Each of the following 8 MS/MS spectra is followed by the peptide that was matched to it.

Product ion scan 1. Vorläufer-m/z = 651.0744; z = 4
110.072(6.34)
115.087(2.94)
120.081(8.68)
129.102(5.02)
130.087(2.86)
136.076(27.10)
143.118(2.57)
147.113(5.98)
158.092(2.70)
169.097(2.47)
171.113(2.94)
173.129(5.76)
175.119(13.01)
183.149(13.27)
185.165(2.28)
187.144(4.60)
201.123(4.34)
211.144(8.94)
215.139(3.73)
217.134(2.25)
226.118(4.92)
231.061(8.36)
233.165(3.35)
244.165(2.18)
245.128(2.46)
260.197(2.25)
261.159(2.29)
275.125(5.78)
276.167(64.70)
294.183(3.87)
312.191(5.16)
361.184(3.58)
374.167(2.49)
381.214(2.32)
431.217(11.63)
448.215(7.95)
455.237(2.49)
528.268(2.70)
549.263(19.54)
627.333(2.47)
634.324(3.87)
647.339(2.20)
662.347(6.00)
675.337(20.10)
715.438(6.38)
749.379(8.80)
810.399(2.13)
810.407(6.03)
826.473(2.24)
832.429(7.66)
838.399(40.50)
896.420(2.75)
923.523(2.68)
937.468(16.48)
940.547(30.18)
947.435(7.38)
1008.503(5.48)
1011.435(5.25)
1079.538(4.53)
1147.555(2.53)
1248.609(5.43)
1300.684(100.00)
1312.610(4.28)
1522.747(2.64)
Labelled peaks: {"H immonium": 110.072, "F immonium": 120.081, "Y immonium": 136.076, "y1-NH3": 158.092, "y1": 175.119, "b2": 275.125, "int PLT-H2O": 294.183, "int PLT": 312.191, "y3": 361.184, "b4": 431.217, "y4": 448.215, "b5": 528.268, "y5": 549.263, "int PLTSID": 627.333, "a6": 647.339, "y6": 662.347, "b6": 675.337, "y7": 749.379, "a7": 810.407, "b7": 838.399, "y8": 896.420, "b8": 937.468, "b9": 1008.503, "y9": 1011.435, "b10": 1079.538, "y11-CH4SO": 1147.555, "y12-CH4SO": 1248.609, "y12": 1312.610, "y14": 1522.747}
Top candidate: HHGVPFYVAAPLTSIDM(ox)SLTSGER [confident, 99%]
Modifications: oxidation on M17; Chemical formula: C115H177N31O36S; Calculated monoisotopic mass: 2600.2693 Da; Organism: Spodoptera frugiperda; Precursor neutral mass: 2600.268 Da; Order not shown by the fragments: G3-V4, P11-L12, T13-I15, G22-E23

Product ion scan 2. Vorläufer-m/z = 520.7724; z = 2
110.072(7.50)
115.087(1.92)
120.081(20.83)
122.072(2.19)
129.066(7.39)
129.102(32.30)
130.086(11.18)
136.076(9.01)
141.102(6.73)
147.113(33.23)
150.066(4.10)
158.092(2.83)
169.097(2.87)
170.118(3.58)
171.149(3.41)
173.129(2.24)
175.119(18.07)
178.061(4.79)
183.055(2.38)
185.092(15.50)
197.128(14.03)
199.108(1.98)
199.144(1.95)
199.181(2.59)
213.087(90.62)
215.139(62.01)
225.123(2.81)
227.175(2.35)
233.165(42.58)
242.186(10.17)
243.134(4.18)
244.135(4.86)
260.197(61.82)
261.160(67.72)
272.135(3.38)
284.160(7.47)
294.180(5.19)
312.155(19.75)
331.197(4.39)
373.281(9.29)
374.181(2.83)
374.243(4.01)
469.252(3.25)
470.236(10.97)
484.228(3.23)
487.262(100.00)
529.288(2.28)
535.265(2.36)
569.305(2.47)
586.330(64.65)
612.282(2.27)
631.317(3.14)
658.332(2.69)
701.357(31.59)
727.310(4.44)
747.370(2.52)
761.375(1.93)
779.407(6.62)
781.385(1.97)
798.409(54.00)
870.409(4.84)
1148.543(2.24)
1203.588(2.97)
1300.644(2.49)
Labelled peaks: {"y1-NH3": 158.092, "y1": 175.119, "a2": 215.139, "b2-H2O": 225.123, "b2": 243.134, "y4^2": 244.135, "y2-NH3": 272.135, "int PDV": 312.155, "y4-H2O": 469.252, "y4-NH3": 470.236, "y4": 487.262, "y5-NH3": 569.305, "y5": 586.330, "y6": 701.357, "y7-NH3": 781.385, "y7": 798.409}
Top candidate: EIPDVPTNR [confident, 99%]
Modifications: none; Chemical formula: C44H73N13O16; Calculated monoisotopic mass: 1039.5298 Da; Precursor neutral mass: 1039.530 Da; Order not shown by the fragments: E1-I2, P6-N8

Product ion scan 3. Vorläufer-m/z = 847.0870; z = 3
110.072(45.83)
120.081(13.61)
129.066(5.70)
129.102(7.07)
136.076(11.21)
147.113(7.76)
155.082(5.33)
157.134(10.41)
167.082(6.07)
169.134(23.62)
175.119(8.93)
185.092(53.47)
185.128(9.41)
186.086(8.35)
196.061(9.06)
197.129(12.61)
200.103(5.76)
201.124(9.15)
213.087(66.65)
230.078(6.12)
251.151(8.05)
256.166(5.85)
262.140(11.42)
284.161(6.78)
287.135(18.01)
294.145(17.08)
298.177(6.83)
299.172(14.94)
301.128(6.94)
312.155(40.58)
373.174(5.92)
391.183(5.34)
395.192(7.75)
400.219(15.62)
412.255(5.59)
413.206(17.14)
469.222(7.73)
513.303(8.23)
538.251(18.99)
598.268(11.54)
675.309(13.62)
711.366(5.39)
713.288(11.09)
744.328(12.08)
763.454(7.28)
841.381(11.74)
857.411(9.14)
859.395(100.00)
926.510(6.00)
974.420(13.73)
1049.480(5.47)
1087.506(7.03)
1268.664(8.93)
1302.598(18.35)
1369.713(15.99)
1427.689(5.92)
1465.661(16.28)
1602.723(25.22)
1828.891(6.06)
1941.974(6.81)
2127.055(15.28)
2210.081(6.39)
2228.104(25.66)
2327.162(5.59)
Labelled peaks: {"H immonium": 110.072, "F immonium": 120.081, "y1-H2O": 129.102, "Y immonium": 136.076, "y1": 147.113, "int PV-CO": 169.134, "a2": 185.092, "int GQ": 186.086, "int PV": 197.129, "int VT": 201.124, "b2": 213.087, "int LH": 251.151, "y2": 262.140, "a3": 284.161, "int TGQ": 287.135, "b3-H2O": 294.145, "int PVT": 298.177, "int GQL": 299.172, "int HY": 301.128, "b3": 312.155, "y3-H2O": 373.174, "y3": 391.183, "b4-H2O": 395.192, "int TGQL": 400.219, "int GQLI": 412.255, "b4": 413.206, "int PSHF": 469.222, "y4": 538.251, "y5": 675.309, "b7": 711.366, "int PSHFED": 713.288, "y6-H2O": 744.328, "y7-H2O": 841.381, "y7": 859.395, "y8": 974.420, "y9": 1087.506, "y11": 1302.598, "y12": 1465.661, "y13": 1602.723, "y15": 1828.891, "y16": 1941.974, "y18": 2127.055, "y19-H2O": 2210.081, "y19": 2228.104, "y20": 2327.162}
Top candidate: DPVTGQLILHYSQIDPSHFEDK [confident, 99%]
Modifications: none; Chemical formula: C114H171N29O37; Calculated monoisotopic mass: 2538.2391 Da; Precursor neutral mass: 2538.239 Da; Order not shown by the fragments: D1-P2, G5-Q6, S12-Q13, P16-S17

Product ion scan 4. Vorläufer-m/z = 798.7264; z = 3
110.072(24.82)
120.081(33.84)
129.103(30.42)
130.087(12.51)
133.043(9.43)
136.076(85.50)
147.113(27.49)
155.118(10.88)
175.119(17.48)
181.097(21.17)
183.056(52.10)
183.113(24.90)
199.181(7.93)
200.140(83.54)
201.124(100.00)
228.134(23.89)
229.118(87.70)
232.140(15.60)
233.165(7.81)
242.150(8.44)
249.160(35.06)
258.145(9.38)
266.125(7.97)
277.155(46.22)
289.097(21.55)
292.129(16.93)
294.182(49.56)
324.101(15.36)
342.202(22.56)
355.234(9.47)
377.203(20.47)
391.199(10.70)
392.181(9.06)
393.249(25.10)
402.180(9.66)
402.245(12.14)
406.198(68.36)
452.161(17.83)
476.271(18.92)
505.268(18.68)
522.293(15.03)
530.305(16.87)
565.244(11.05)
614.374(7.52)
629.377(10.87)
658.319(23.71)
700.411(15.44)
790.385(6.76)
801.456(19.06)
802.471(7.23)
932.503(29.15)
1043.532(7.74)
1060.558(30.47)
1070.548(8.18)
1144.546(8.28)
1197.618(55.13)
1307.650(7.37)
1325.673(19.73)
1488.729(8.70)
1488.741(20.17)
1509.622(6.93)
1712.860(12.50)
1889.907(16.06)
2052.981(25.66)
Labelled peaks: {"H immonium": 110.072, "C(cam) immonium": 133.043, "Y immonium": 136.076, "y1": 175.119, "int VQ-CO": 200.140, "a2": 201.124, "int VQ": 228.134, "b2": 229.118, "y2": 232.140, "int QI": 242.150, "int IY-CO": 249.160, "int QH": 266.125, "int IY": 277.155, "int C(cam)Q": 289.097, "int YQ": 292.129, "int YC(cam)": 324.101, "b3": 342.202, "int C(cam)QI": 402.180, "y4": 402.245, "int YC(cam)Q": 452.161, "b4": 505.268, "y5": 530.305, "int IYC(cam)Q": 565.244, "y6": 629.377, "y7": 700.411, "y8": 801.456, "y9": 932.503, "y10-NH3": 1043.532, "y10": 1060.558, "y11": 1197.618, "y12-H2O": 1307.650, "y12": 1325.673, "y13": 1488.741, "y15-NH3": 1712.860, "y16": 1889.907, "y17": 2052.981}
Top candidate: DLIYC(cam)QIYQHQMTAVQAVGR [confident, 99%]
Modifications: carbamidomethylation on C5; Chemical formula: C104H164N30O31S2; Calculated monoisotopic mass: 2393.1620 Da; Precursor neutral mass: 2393.157 Da; Order not shown by the fragments: D1-L2, C5-I7, A17-V18

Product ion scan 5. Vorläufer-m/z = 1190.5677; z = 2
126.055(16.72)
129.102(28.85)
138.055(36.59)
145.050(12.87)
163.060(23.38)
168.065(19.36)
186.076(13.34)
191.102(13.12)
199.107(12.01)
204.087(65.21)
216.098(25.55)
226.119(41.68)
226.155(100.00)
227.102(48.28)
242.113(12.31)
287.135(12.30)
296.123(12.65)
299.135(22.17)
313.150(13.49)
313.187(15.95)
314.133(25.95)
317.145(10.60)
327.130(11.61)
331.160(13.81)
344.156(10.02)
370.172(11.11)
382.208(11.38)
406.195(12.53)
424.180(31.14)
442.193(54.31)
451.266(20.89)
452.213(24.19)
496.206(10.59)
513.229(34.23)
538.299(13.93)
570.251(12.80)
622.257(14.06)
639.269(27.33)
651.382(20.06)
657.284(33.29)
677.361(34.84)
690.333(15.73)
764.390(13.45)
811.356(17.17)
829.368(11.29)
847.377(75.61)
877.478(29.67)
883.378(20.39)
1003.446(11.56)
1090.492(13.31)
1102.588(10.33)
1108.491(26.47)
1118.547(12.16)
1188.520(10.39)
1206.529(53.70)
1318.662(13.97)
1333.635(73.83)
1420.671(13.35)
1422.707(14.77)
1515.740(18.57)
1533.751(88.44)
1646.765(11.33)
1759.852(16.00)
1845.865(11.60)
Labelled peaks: {"y2": 191.102, "int AGS": 216.098, "int SQA": 287.135, "int PES-H2O": 296.123, "int PQS": 313.150, "int SPK": 313.187, "int PES": 314.133, "y4-H2O": 317.145, "int SQAG": 344.156, "y5": 406.195, "int EPQS": 442.193, "int PKPQ": 451.266, "int PQPE": 452.213, "int PESQA": 513.229, "int PESQAG": 570.251, "b6": 651.382, "int PQSESQ": 657.284, "int PKPQPE": 677.361, "y9-H2O": 829.368, "y9": 847.377, "b8": 877.478, "b10": 1102.588, "b12": 1318.662, "b14-H2O": 1515.740, "b14": 1533.751, "b16": 1759.852}
Top candidate: ISPKPQPEPQSESQPESQAGSTA [fairly confident, 90%]
Modifications: none; Chemical formula: C99H158N28O40; Calculated monoisotopic mass: 2379.1190 Da; Organism: Spodoptera frugiperda; Precursor neutral mass: 2379.121 Da; Order not shown by the fragments: I1-Q6, P7-E8, P9-Q10, S11-E12, S13-Q14, P15-E16, S17-Q18, A19-S21, T22-A23

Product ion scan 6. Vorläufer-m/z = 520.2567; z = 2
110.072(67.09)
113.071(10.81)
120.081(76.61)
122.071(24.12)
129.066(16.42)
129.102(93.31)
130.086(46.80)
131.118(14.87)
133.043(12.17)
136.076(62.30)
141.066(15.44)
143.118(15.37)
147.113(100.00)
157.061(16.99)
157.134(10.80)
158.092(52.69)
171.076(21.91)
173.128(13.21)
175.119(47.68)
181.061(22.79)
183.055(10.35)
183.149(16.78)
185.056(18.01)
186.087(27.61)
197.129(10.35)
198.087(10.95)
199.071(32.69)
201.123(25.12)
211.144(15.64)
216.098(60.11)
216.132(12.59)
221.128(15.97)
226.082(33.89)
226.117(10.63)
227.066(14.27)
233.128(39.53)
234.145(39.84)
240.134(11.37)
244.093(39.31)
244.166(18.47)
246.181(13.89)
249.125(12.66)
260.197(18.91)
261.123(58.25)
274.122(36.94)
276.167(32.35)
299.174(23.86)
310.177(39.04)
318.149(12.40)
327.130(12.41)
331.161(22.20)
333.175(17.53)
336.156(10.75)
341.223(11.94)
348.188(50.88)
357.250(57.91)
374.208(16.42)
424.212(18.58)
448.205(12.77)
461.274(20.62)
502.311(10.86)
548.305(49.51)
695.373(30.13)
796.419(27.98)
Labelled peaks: {"F immonium": 120.081, "y1-H2O": 129.102, "y1-NH3": 130.086, "y1": 147.113, "a2": 216.098, "y2-H2O": 216.132, "b2-H2O": 226.082, "b2-NH3": 227.066, "y2": 234.145, "b2": 244.093, "b3-H2O": 327.130, "y3-NH3": 331.161, "int TFS": 336.156, "y3": 348.188, "y4": 461.274, "y5": 548.305, "y6": 695.373, "y7": 796.419}
Top candidate: NETFSLNSK [confident, 99%]
Modifications: none; Chemical formula: C44H70N12O17; Calculated monoisotopic mass: 1038.4982 Da; Precursor neutral mass: 1038.499 Da; Order not shown by the fragments: N1-E2

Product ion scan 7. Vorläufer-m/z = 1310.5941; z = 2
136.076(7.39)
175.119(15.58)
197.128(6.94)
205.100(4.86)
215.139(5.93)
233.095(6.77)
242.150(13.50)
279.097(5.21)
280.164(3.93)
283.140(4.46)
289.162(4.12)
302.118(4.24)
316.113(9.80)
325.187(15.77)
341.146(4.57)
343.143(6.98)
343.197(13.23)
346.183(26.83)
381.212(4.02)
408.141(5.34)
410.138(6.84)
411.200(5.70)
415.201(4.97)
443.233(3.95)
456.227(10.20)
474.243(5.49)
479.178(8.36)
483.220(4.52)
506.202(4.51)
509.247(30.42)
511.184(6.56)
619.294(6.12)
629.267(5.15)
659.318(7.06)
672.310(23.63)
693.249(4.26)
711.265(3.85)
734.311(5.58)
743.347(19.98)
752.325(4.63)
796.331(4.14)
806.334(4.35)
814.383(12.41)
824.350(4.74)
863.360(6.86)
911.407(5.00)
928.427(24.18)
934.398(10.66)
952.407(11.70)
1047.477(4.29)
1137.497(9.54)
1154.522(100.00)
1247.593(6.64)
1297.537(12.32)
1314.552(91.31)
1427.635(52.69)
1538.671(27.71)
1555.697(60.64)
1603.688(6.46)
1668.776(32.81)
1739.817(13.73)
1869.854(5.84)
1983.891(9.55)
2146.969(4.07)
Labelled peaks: {"Y immonium": 136.076, "y1": 175.119, "int LT-H2O": 197.128, "int TM-CO": 205.100, "int LT": 215.139, "int TM": 233.095, "b3": 242.150, "int YD": 279.097, "y2": 289.162, "int DEA": 316.113, "b4-H2O": 325.187, "int PEN": 341.146, "b4": 343.197, "y3": 346.183, "int YDE": 408.141, "int MYD": 410.138, "b5-H2O": 456.227, "b5": 474.243, "int YDEA": 479.178, "int PENAA": 483.220, "y4": 509.247, "int TMYD": 511.184, "b6-H2O": 619.294, "y5": 672.310, "b7-H2O": 734.311, "y6": 743.347, "b7": 752.325, "y7": 814.383, "b8-H2O": 863.360, "y8-NH3": 911.407, "y8": 928.427, "b9-H2O": 934.398, "b9": 952.407, "b10-H2O": 1047.477, "y10-NH3": 1137.497, "y10": 1154.522, "y11-NH3": 1297.537, "y11": 1314.552, "y12": 1427.635, "y13-NH3": 1538.671, "y13": 1555.697, "y14": 1668.776, "y15": 1739.817, "y17": 1983.891}
Top candidate: GALTMYDEAIQLC(cam)PENAAYYGNR [confident, 99%]
Modifications: carbamidomethylation on C13; Chemical formula: C113H170N30O38S2; Calculated monoisotopic mass: 2619.1734 Da; Organism: Spodoptera frugiperda; Precursor neutral mass: 2619.174 Da; Order not shown by the fragments: G1-L3, P14-E15

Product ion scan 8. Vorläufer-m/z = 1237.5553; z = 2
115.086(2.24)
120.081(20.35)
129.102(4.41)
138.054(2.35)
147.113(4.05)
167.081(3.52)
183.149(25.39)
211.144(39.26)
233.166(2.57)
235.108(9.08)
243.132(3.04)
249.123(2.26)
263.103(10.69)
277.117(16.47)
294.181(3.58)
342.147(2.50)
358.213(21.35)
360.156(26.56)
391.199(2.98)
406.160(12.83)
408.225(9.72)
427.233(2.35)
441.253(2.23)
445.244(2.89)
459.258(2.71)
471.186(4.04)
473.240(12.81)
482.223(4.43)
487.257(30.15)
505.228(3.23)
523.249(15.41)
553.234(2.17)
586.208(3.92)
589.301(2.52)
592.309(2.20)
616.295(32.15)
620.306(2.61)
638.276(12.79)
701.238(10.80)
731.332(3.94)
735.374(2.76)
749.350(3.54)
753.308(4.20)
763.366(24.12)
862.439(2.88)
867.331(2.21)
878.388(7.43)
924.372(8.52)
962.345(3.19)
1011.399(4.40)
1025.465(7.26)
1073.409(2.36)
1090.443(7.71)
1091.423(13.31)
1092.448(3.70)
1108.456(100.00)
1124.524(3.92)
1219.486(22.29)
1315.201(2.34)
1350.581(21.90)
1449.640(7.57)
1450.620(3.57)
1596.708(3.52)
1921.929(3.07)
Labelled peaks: {"F immonium": 120.081, "y1-H2O": 129.102, "y1": 147.113, "int PL-CO": 183.149, "int PL": 211.144, "a2": 235.108, "int IE": 243.132, "int FE-CO": 249.123, "b2": 263.103, "int FE": 277.117, "y2": 294.181, "b3-H2O": 342.147, "int FPL": 358.213, "b3": 360.156, "y3-NH3": 391.199, "int FEE": 406.160, "y3": 408.225, "a4": 445.244, "int PSGND": 471.186, "b4": 473.240, "int PLFE": 487.257, "int EEFV": 505.228, "y4": 523.249, "int PSGNDD": 586.208, "a5": 592.309, "int PLFEE": 616.295, "b5": 620.306, "y5": 638.276, "b6-H2O": 731.332, "b6": 749.350, "y6": 753.308, "int PLFEEF": 763.366, "b7": 878.388, "y8": 924.372, "y9": 1011.399, "b8": 1025.465, "y10-H2O": 1090.443, "y10-NH3": 1091.423, "y10": 1108.456, "b9": 1124.524, "y11-H2O": 1219.486, "y12": 1350.581, "y13": 1449.640, "y14": 1596.708}
Top candidate: DFPLFEEFVIEPSGNDDDNFK [confident, 99%]
Modifications: none; Chemical formula: C113H156N24O39; Calculated monoisotopic mass: 2473.0962 Da; Precursor neutral mass: 2473.096 Da; Order not shown by the fragments: D1-F2, I10-E11, G14-N15

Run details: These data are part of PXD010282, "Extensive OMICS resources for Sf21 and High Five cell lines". The study's record names Spodoptera frugiperda and Trichoplusia ni. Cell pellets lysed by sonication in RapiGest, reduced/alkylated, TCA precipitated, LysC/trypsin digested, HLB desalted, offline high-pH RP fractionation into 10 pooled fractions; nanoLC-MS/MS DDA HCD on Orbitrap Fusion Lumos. enzyme=trypsin. Peaks come from MaxQuant's processed lists, in which most multiply charged fragments are given as 1+.